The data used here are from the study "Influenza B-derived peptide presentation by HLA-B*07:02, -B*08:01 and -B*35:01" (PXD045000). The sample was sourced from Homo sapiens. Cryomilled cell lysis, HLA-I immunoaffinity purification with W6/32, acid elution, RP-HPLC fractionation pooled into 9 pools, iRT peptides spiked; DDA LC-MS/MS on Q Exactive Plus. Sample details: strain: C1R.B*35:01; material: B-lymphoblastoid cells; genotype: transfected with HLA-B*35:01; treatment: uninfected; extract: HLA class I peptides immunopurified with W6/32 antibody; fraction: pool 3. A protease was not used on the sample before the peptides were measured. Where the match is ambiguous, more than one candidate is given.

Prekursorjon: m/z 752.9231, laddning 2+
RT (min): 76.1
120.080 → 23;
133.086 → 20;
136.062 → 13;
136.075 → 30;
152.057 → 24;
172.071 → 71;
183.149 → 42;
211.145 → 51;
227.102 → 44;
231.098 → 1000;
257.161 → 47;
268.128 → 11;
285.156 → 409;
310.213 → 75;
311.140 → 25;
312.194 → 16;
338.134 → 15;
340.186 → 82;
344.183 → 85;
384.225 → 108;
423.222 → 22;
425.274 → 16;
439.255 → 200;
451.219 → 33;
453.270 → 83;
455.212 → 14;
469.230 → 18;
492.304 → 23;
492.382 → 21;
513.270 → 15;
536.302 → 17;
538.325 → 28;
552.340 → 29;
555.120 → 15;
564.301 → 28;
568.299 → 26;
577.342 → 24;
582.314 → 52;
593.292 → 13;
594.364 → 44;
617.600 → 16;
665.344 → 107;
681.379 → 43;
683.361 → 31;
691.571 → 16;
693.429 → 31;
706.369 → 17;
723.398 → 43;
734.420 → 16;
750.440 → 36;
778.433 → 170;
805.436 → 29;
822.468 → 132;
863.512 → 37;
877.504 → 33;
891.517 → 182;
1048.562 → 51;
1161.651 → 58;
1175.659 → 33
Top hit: NGIVPIVEPEILPD, 99%
Mods: none | Calculated mass: 1503.8185 Da | Error: +8.8 ppm | Share of listed intensity explained: 71% | Bonds covered: 9 of 13 | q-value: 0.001 | Observed mass: 1503.832 Da | Order not fixed by the main ion series: N1-G2, P5-I6, P9-E10, P13-D14
Ion assignments:
- 172.071: b2
- 183.149: int(PI-CO)
- 211.145: int(PI)
- 227.102: int(EP)
- 231.098: y2
- 257.161: a3
- 268.128: b3-NH3
- 285.156: b3
- 310.213: int(IVP)
- 340.186: int(PEI)
- 344.183: y3
- 384.225: b4
- 439.255: y4-H2O
- 453.270: int(PEIL)
- 455.212: int(VEPE)
- 469.230: int(EPEI)
- 568.299: y5-H2O
- 594.364: b6
- 665.344: y6-H2O
- 683.361: y6
- 693.429: b7
- 822.468: b8
- 1048.562: b10
- 1161.651: b11